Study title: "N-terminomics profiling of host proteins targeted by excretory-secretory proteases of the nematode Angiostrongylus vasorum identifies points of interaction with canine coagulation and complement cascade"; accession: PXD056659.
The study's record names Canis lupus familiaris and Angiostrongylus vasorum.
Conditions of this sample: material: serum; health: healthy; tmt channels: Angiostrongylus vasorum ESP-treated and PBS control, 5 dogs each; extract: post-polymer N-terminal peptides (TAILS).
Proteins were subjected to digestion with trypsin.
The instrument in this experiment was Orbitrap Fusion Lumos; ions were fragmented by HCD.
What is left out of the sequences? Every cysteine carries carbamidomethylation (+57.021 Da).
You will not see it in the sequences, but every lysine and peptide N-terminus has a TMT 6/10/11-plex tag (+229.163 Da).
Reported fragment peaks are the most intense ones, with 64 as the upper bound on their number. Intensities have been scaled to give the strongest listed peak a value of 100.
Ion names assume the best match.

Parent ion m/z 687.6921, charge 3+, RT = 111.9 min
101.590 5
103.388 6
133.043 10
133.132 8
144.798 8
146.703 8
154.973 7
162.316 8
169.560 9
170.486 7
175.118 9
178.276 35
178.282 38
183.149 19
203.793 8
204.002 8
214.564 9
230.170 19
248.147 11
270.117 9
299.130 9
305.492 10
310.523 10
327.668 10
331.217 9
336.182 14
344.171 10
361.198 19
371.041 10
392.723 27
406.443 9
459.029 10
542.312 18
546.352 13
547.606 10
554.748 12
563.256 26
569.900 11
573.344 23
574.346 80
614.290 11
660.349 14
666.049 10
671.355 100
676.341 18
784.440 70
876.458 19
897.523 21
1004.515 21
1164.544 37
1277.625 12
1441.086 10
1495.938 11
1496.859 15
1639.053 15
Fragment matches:
- y2 +RW, 361.198
- y4 +SD, 563.256
- y5 +I, 676.341
- y7 +SL, 876.458
- y9 +GA, 1004.515
- y10 +C, 1164.544
- y11 +L, 1277.625
- b3 +SPQ, 542.312
- b4 +E, 671.355
- b5 +L, 784.440
- b6 +L, 897.523
- y2-NH3, 344.171
- Imm-C(cam), 133.043
- whole tag, 230.170
Top candidate: SPQELLCGASLISDRW (almost certain)
Mass error: -0.9 ppm; Bond coverage: 9 of 15; Measured neutral mass: 2060.054 Da